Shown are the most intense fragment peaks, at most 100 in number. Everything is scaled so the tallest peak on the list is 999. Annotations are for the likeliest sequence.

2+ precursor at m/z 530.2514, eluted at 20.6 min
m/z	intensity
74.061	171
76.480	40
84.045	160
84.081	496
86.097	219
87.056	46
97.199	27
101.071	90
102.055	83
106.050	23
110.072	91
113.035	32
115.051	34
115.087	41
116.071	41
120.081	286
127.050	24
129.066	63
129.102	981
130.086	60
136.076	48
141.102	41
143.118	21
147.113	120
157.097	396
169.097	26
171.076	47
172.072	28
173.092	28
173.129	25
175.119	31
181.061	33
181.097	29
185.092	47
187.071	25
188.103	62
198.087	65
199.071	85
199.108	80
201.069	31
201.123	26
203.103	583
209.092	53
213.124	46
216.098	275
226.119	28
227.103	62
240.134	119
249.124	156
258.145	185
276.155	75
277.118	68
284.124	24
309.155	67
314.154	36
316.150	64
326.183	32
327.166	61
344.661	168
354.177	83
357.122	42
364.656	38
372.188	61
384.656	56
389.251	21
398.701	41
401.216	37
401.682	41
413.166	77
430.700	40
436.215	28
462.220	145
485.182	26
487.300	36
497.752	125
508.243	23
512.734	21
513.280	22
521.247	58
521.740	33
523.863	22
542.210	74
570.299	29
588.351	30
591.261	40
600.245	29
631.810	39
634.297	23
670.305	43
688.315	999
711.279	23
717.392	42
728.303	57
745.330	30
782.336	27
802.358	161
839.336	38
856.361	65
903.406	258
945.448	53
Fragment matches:
y6 688.32
a2 129.10
K-NH3 immonium 84.08
b2 157.10
internal TN 216.10
y8 903.41
b3 258.15
T immonium 74.06
y6^2 344.66
y7 802.36
E-H2O immonium 84.05
y4 462.22
y1 147.11
b3-H2O 240.13
b4-H2O 354.18
E immonium 102.06
internal PE-CO 199.11
internal PEGE 413.17
y2 276.16
internal PEGEE 542.21
internal TN-H2O 198.09
internal TN-CO 188.10
internal PE 227.10
b4 372.19
y1-NH3 130.09
precursor-H2O^2 521.25
internal PE-H2O 209.09
N immonium 87.06
y6-H2O 670.31
y7^2 401.68
y5 591.26
precursor-NH3^2 521.74
internal VT 201.12
internal EG 187.07
internal VT-CO 173.13
internal PEG 284.12
Peptide matches: {"GVTNPEGEEK": "99%"}
Elemental formula: C43H70N12O19 | Theoretical neutral mass: 1058.4880 Da | Matched intensity: 61% | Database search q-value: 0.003 | Protein match: Phosphoenolpyruvate carboxykinase [GTP] (pck-1, O44906) | Neutral mass: 1058.488 Da | Order not shown by the fragments: G1-V2, G7-E8

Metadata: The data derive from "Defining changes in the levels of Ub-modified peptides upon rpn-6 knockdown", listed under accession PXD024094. Organism of origin: Caenorhabditis elegans. Worms lysed in urea, trypsin digested, diGly (K-ε-GG) antibody enrichment of Ub-peptides, C18 StageTip cleanup, label-free LC-MS/MS on Q Exactive Plus. Sample conditions: material: whole worms; genotype: wild type; time: day 5 of adulthood; extract: diGly (K-ε-GG) peptide enrichment; treatment: vector RNAi (control). Protease used: trypsin. Method used for fragmentation: HCD.